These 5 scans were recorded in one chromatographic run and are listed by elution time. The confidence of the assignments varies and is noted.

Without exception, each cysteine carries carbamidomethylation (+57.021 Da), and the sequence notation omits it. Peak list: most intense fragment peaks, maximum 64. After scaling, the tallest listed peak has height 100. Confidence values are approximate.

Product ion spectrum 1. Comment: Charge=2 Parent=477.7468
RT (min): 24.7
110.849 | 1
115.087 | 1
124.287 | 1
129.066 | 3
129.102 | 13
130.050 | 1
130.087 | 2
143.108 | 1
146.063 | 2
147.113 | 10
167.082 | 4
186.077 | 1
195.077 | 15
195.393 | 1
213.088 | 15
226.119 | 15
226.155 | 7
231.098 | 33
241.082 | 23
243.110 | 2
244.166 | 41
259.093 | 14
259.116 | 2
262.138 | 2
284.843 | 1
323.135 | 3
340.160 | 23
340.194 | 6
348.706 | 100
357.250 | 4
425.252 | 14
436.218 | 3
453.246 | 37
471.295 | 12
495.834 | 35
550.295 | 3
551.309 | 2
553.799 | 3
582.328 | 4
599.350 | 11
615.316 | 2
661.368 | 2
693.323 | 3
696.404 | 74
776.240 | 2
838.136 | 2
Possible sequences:
#1 EEPQNIPK: 99%
PTMs: none
Backbone bonds with an ion: 6 of 7
Source protein: Jupiter microtubule associated homolog 2 (JPT2, Q9H910)
Order taken from the database: none
Peak labels:
110.849 | 1 <n/a>
115.087 | 1 <n/a>
124.287 | 1 <n/a>
129.066 | 3 <n/a>
129.102 | 13 <y(1)-H2O>
130.050 | 1 <n/a>
130.087 | 2 <y(1)-NH3>
143.108 | 1 <n/a>
146.063 | 2 <n/a>
147.113 | 10 <y(1)>
167.082 | 4 <n/a>
186.077 | 1 <n/a>
195.077 | 15 <n/a>
195.393 | 1 <n/a>
213.088 | 15 <n/a>
226.119 | 15 <internal PQ>
226.155 | 7 <y(2)-H2O>
231.098 | 33 <a(2)>
241.082 | 23 <b(2)-H2O>
243.110 | 2 <internal QN>
244.166 | 41 <y(2)>
259.093 | 14 <b(2)>
259.116 | 2 <n/a>
262.138 | 2 <n/a>
284.843 | 1 <n/a>
323.135 | 3 <n/a>
340.160 | 23 <internal PQN>
340.194 | 6 <y(6)-NH3^2>
348.706 | 100 <y(6)^2>
357.250 | 4 <y(3)>
425.252 | 14 <n/a>
436.218 | 3 <n/a>
453.246 | 37 <internal PQNI>
471.295 | 12 <y(4)>
495.834 | 35 <n/a>
550.295 | 3 <internal PQNIP>
551.309 | 2 <n/a>
553.799 | 3 <n/a>
582.328 | 4 <y(5)-NH3>
599.350 | 11 <y(5)>
615.316 | 2 <n/a>
661.368 | 2 <n/a>
693.323 | 3 <b(6)-H2O>
696.404 | 74 <y(6)>
776.240 | 2 <n/a>
838.136 | 2 <n/a>

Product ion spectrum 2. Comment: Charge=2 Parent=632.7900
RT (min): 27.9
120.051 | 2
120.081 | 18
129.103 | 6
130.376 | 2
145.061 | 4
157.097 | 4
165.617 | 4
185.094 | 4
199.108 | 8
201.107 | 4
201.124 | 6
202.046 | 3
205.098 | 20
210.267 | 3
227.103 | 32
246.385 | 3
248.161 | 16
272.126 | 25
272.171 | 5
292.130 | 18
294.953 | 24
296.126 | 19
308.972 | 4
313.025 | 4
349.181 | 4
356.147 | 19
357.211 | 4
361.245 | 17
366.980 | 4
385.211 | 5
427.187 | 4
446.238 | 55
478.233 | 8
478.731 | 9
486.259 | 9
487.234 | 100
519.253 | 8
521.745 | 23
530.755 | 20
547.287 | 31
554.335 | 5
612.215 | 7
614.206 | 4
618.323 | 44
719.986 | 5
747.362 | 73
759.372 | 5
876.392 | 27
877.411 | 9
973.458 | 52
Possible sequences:
#1 FGSPEEATPSSR: 90%
PTMs: none
Backbone bonds with an ion: 7 of 11
Source protein: Jupiter microtubule associated homolog 2 (JPT2, Q9H910)
Order taken from the database: F1-G2, P4-E5, S10-R12
Peak labels:
120.051 | 2 <n/a>
120.081 | 18 <imm. F>
129.103 | 6 <n/a>
130.376 | 2 <n/a>
145.061 | 4 <internal GS>
157.097 | 4 <internal SP-CO>
165.617 | 4 <n/a>
185.094 | 4 <internal SP>
199.108 | 8 <internal TP>
201.107 | 4 <n/a>
201.124 | 6 <n/a>
202.046 | 3 <n/a>
205.098 | 20 <b(2)>
210.267 | 3 <n/a>
227.103 | 32 <internal PE>
246.385 | 3 <n/a>
248.161 | 16 <n/a>
272.126 | 25 <internal PSS>
272.171 | 5 <n/a>
292.130 | 18 <b(3)>
294.953 | 24 <n/a>
296.126 | 19 <n/a>
308.972 | 4 <n/a>
313.025 | 4 <n/a>
349.181 | 4 <y(3)>
356.147 | 19 <internal PEE>
357.211 | 4 <n/a>
361.245 | 17 <n/a>
366.980 | 4 <n/a>
385.211 | 5 <n/a>
427.187 | 4 <internal PEEA>
446.238 | 55 <y(4)>
478.233 | 8 <y(9)-H2O^2>
478.731 | 9 <y(9)-H2O^2 M+1>
486.259 | 9 <n/a>
487.234 | 100 <y(9)^2>
519.253 | 8 <n/a>
521.745 | 23 <y(10)-H2O^2>
530.755 | 20 <y(10)^2>
547.287 | 31 <y(5)>
554.335 | 5 <n/a>
612.215 | 7 <n/a>
614.206 | 4 <n/a>
618.323 | 44 <y(6)>
719.986 | 5 <n/a>
747.362 | 73 <y(7)>
759.372 | 5 <n/a>
876.392 | 27 <n/a>
877.411 | 9 <n/a>
973.458 | 52 <y(9)>

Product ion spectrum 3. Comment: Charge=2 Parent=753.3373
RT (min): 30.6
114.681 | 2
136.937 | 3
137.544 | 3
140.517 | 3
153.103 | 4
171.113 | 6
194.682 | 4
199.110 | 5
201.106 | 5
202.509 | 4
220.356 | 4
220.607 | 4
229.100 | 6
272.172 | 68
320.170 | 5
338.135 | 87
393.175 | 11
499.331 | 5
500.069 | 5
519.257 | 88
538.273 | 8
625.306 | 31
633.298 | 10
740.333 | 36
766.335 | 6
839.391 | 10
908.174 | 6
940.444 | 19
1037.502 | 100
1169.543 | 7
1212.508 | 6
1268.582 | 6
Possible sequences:
#1 (-17.03)-QEPMPTVDSHEPR: 99%
PTMs: cyclisation to pyroglutamate on the N-terminus
Backbone bonds with an ion: 9 of 12
Source protein: Jupiter microtubule associated homolog 2 (JPT2, Q9H910)
Order taken from the database: Q1-E2, H10-E11, P12-R13
Peak labels:
114.681 | 2 <n/a>
136.937 | 3 <n/a>
137.544 | 3 <n/a>
140.517 | 3 <n/a>
153.103 | 4 <n/a>
171.113 | 6 <internal PT-CO>
194.682 | 4 <n/a>
199.110 | 5 <internal PT>
201.106 | 5 <internal PM-CO>
202.509 | 4 <n/a>
220.356 | 4 <n/a>
220.607 | 4 <n/a>
229.100 | 6 <internal PM>
272.172 | 68 <y(2)>
320.170 | 5 <n/a>
338.135 | 87 <b(3)>
393.175 | 11 <n/a>
499.331 | 5 <n/a>
500.069 | 5 <n/a>
519.257 | 88 <y(9)^2>
538.273 | 8 <y(4)>
625.306 | 31 <y(5)>
633.298 | 10 <y(11)^2>
740.333 | 36 <y(6)>
766.335 | 6 <n/a>
839.391 | 10 <y(7)>
908.174 | 6 <n/a>
940.444 | 19 <y(8)>
1037.502 | 100 <y(9)>
1169.543 | 7 <n/a>
1212.508 | 6 <n/a>
1268.582 | 6 <n/a>

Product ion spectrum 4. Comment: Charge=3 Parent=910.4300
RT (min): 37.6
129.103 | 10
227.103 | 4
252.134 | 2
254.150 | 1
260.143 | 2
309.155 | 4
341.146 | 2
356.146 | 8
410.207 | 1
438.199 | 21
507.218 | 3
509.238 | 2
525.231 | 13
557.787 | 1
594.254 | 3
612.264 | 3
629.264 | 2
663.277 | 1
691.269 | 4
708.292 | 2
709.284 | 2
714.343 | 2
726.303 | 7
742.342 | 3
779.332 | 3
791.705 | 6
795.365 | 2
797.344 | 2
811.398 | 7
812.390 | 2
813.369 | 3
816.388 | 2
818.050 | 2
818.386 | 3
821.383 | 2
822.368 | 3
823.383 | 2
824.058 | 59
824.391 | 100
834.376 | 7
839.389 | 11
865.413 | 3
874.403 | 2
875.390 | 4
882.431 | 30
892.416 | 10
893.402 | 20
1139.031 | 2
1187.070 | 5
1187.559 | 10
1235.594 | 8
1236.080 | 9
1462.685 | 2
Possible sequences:
#1 MKPPGGESSNLFGSPEEATPSSRPNR: 60%
Peak labels:
129.103 | 10 <n/a>
227.103 | 4 <n/a>
252.134 | 2 <n/a>
254.150 | 1 <n/a>
260.143 | 2 <b(2)>
309.155 | 4 <n/a>
341.146 | 2 <n/a>
356.146 | 8 <n/a>
410.207 | 1 <n/a>
438.199 | 21 <n/a>
507.218 | 3 <n/a>
509.238 | 2 <n/a>
525.231 | 13 <n/a>
557.787 | 1 <y(10)^2>
594.254 | 3 <n/a>
612.264 | 3 <n/a>
629.264 | 2 <n/a>
663.277 | 1 <n/a>
691.269 | 4 <n/a>
708.292 | 2 <n/a>
709.284 | 2 <n/a>
714.343 | 2 <y(13)^2>
726.303 | 7 <n/a>
742.342 | 3 <n/a>
779.332 | 3 <n/a>
791.705 | 6 <y(23)^3>
795.365 | 2 <n/a>
797.344 | 2 <n/a>
811.398 | 7 <n/a>
812.390 | 2 <n/a>
813.369 | 3 <n/a>
816.388 | 2 <y(15)^2>
818.050 | 2 <n/a>
818.386 | 3 <n/a>
821.383 | 2 <n/a>
822.368 | 3 <n/a>
823.383 | 2 <n/a>
824.058 | 59 <y(24)^3>
824.391 | 100 <y(24)^3 M+1>
834.376 | 7 <n/a>
839.389 | 11 <n/a>
865.413 | 3 <n/a>
874.403 | 2 <n/a>
875.390 | 4 <n/a>
882.431 | 30 <n/a>
892.416 | 10 <n/a>
893.402 | 20 <n/a>
1139.031 | 2 <n/a>
1187.070 | 5 <y(23)^2>
1187.559 | 10 <n/a>
1235.594 | 8 <y(24)^2>
1236.080 | 9 <n/a>
1462.685 | 2 <n/a>

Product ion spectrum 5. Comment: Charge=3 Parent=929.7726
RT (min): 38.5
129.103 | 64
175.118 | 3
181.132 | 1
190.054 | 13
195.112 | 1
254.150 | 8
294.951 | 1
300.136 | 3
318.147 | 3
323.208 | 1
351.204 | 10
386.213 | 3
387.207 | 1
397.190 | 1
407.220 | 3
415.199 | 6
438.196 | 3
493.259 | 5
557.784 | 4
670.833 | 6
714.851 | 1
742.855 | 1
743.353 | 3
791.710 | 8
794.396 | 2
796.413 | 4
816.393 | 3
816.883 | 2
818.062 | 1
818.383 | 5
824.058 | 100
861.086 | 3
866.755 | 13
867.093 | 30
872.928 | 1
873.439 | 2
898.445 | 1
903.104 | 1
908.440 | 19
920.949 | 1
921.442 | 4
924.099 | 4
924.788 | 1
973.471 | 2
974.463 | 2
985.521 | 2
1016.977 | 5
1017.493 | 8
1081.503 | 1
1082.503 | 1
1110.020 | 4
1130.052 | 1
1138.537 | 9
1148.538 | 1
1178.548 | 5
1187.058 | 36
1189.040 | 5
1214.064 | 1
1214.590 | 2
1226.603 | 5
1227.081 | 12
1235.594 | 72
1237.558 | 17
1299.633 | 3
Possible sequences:
#1 (+42.01)-M(+15.99)KPPGGESSNLFGSPEEATPSSRPNR: 99%
PTMs: acetylation on the N-terminus and oxidation on M1
Backbone bonds with an ion: 17 of 25
Source protein: Jupiter microtubule associated homolog 2 (JPT2, Q9H910)
Order taken from the database: S9-N10, G13-S14, P15-E16, A18-T19, P20-R23, P24-N25
Peak labels:
129.103 | 64 <n/a>
175.118 | 3 <y(1)>
181.132 | 1 <n/a>
190.054 | 13 <b(1)>
195.112 | 1 <internal PP>
254.150 | 8 <b(2)-CH4SO>
294.951 | 1 <n/a>
300.136 | 3 <b(2)-H2O>
318.147 | 3 <b(2)>
323.208 | 1 <internal KPP>
351.204 | 10 <b(3)-CH4SO>
386.213 | 3 <y(3)>
387.207 | 1 <a(3)>
397.190 | 1 <b(3)-H2O>
407.220 | 3 <y(7)^2>
415.199 | 6 <b(3)>
438.196 | 3 <internal PPGGE>
493.259 | 5 <y(9)^2>
557.784 | 4 <y(10)^2>
670.833 | 6 <y(12)^2>
714.851 | 1 <n/a>
742.855 | 1 <y(14)^2>
743.353 | 3 <n/a>
791.710 | 8 <y(23)^3>
794.396 | 2 <n/a>
796.413 | 4 <y(7)-NH3>
816.393 | 3 <y(15)^2>
816.883 | 2 <n/a>
818.062 | 1 <n/a>
818.383 | 5 <n/a>
824.058 | 100 <y(24)^3>
861.086 | 3 <n/a>
866.755 | 13 <y(25)^3>
867.093 | 30 <y(25)^3 M+1>
872.928 | 1 <y(16)^2>
873.439 | 2 <n/a>
898.445 | 1 <n/a>
903.104 | 1 <n/a>
908.440 | 19 <precursor-CH4SO^3>
920.949 | 1 <y(17)-H2O^2>
921.442 | 4 <y(17)-NH3^2>
924.099 | 4 <precursor-NH3^3>
924.788 | 1 <n/a>
973.471 | 2 <y(18)^2>
974.463 | 2 <n/a>
985.521 | 2 <y(9)>
1016.977 | 5 <y(19)^2>
1017.493 | 8 <n/a>
1081.503 | 1 <y(20)^2>
1082.503 | 1 <n/a>
1110.020 | 4 <y(21)^2>
1130.052 | 1 <n/a>
1138.537 | 9 <y(22)^2>
1148.538 | 1 <n/a>
1178.548 | 5 <y(23)-NH3^2>
1187.058 | 36 <y(23)^2>
1189.040 | 5 <n/a>
1214.064 | 1 <n/a>
1214.590 | 2 <n/a>
1226.603 | 5 <n/a>
1227.081 | 12 <y(24)-NH3^2>
1235.594 | 72 <y(24)^2>
1237.558 | 17 <n/a>
1299.633 | 3 <y(25)^2>

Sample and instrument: Organism of origin: Homo sapiens. Fragmentation was done with HCD.